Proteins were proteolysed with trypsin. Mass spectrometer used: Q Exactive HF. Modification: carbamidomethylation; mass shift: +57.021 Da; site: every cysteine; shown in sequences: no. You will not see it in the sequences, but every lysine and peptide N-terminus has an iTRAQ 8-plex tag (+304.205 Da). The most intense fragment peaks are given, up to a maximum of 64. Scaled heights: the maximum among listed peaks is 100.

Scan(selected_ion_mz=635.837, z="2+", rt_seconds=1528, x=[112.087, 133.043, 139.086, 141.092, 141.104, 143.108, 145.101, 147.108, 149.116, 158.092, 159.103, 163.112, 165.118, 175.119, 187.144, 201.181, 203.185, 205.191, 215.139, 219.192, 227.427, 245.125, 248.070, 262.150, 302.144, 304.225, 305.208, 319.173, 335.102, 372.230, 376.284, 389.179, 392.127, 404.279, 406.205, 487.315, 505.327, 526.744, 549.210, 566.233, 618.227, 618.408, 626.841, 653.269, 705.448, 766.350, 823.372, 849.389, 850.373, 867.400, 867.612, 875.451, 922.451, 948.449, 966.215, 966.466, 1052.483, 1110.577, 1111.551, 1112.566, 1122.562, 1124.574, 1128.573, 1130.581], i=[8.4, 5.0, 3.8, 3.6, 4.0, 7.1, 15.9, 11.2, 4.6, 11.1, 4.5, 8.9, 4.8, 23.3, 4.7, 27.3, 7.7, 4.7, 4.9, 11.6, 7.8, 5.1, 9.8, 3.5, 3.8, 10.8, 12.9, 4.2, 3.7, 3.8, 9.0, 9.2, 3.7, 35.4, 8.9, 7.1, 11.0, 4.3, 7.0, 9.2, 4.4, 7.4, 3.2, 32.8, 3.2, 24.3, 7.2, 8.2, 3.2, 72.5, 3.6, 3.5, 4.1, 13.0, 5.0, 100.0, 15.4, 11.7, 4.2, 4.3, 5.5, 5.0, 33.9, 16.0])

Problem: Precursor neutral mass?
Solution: Mass (neutral) 1269.659 Da, computed as (m/z − 1.00728) × 2.

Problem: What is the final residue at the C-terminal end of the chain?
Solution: It is arginine (R).

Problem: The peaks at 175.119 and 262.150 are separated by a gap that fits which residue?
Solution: Gap of 87.031 observed, consistent with residue mass 87.032 for serine (S).

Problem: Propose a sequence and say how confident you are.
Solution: {"VTISCSGSR": "99%"}

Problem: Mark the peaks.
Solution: 867.400 is y8, 404.279 is b1, 653.269 is y6, 766.350 is y7, 175.119 is y1, 158.092 is y1-NH3, 505.327 is b2, 248.070 is int(SC), 566.233 is y5, 389.179 is y4-NH3, 376.284 is a1, 406.205 is y4, 112.087 is immonium R-NH3, 849.389 is y8-H2O, 618.408 is b3, 487.315 is b2-H2O, 549.210 is y5-NH3, 245.125 is y2-NH3, 133.043 is immonium C(cam), 215.139 is int(TI), 187.144 is int(TI-CO), 319.173 is y3, 302.144 is y3-NH3, 335.102 is int(SCS), 262.150 is y2, 626.841 is parent-H2O 2+, 850.373 is y8-NH3, 705.448 is b4

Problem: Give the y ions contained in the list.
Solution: y1, y2, y3, y4, y5, y6, y7 and y8.